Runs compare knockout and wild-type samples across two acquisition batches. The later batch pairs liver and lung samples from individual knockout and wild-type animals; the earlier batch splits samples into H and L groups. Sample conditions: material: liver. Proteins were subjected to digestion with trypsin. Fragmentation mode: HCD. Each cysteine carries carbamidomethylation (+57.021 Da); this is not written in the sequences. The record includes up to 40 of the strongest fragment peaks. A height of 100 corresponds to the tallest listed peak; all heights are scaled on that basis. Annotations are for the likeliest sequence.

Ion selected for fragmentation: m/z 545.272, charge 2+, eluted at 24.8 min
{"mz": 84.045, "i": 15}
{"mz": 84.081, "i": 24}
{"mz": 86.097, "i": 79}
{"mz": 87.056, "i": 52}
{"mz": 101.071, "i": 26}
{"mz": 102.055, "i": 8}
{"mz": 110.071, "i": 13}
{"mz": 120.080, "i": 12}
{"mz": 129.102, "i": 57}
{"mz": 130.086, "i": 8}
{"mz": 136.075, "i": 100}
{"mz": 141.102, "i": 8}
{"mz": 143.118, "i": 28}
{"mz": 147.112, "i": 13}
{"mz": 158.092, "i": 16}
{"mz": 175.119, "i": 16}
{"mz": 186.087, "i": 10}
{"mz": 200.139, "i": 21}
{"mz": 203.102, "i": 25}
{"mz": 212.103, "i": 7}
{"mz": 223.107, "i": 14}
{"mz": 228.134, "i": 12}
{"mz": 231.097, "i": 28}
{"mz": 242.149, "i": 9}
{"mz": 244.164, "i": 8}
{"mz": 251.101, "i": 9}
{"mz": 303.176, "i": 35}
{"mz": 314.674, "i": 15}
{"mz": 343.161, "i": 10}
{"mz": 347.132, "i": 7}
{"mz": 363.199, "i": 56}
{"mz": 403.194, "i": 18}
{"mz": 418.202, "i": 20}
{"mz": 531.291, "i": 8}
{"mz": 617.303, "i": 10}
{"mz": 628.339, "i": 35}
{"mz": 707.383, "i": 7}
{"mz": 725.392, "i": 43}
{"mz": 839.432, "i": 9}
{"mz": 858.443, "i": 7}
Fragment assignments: nothing assigned
Peptide call: no peptide assigned
Neutral mass: 1088.529 Da